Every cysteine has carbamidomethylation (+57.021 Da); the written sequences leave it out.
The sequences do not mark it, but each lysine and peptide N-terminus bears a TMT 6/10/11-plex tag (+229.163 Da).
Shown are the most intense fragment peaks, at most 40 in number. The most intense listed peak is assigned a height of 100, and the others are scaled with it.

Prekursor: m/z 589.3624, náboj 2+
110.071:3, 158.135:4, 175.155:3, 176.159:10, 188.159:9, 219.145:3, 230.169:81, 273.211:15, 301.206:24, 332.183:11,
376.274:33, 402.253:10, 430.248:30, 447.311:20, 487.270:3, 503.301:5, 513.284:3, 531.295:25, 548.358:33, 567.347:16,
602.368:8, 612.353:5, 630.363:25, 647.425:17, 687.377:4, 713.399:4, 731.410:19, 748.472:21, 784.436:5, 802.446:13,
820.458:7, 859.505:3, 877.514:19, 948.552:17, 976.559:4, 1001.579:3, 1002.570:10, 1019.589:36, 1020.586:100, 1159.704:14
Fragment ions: y1 +K 376.274; y2 +A 447.311; y3 +T 548.358; y4 +V 647.425; y5 +T 748.472; y6 +E 877.514; b1 +A 301.206; b2 +E 430.248; b3 +T 531.295; b4 +V 630.363; b5 +T 731.410; b6 +A 802.446; y6-H2O 859.505; b3-H2O 513.284; b4-H2O 612.353; b5-H2O 713.399; b6-H2O 784.436; a1 273.211; a2 402.253; a3 503.301; a4 602.368; cleaved tag 230.169
Peptide: AETVTAK (prob. 99%)
Modifications: only the fixed ones | Calculated mass: 1176.7120 Da | Share of listed intensity explained: 62% | Species: Nematostella vectensis | Order not shown by the fragments: none

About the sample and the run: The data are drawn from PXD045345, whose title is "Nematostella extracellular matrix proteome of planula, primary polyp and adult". The sample was sourced from Nematostella vectensis. Sample conditions: material: decellularized mesoglea (extracellular matrix). The protease here was trypsin. The mass spectrometer used for acquisition was Q Exactive.